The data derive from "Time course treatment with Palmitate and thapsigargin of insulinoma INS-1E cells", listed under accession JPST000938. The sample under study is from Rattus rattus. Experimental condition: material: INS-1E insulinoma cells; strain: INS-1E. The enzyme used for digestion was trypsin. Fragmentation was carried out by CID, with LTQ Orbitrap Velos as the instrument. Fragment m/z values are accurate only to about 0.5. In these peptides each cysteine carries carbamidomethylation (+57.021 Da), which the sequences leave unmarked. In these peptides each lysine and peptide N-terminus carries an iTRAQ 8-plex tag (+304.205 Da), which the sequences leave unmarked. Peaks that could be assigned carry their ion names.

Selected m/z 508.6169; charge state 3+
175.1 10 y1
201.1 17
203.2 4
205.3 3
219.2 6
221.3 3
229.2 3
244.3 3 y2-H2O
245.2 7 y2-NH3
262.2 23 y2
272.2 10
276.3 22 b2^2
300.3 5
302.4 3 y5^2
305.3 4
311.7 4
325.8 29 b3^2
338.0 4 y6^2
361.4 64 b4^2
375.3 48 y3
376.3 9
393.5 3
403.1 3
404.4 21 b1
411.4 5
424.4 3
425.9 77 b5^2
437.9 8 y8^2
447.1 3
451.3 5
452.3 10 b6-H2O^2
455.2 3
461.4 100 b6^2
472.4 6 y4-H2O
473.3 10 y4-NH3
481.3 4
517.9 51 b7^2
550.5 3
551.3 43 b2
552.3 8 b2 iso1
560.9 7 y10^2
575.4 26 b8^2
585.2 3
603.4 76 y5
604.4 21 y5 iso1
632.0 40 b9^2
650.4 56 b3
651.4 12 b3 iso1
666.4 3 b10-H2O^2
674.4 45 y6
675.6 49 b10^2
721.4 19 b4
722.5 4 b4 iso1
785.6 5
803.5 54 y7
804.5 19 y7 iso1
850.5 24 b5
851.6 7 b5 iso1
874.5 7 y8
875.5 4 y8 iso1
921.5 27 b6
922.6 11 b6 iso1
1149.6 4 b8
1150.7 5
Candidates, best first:
  VM(+15.99)VAEALDISR, 0.99
PTMs: oxidation on M2
Elemental formula: C58[13C]7H114N17[15N]O21S
Mass error: -2.8 ppm
Matched intensity: 91%
Backbone bonds with an ion: 10 of 10
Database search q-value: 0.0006
From protein: Succinate--CoA ligase [GDP-forming] subunit beta, mitochondrial (Suclg2, A0A8I6AHY6)
Residues the ladder does not order: none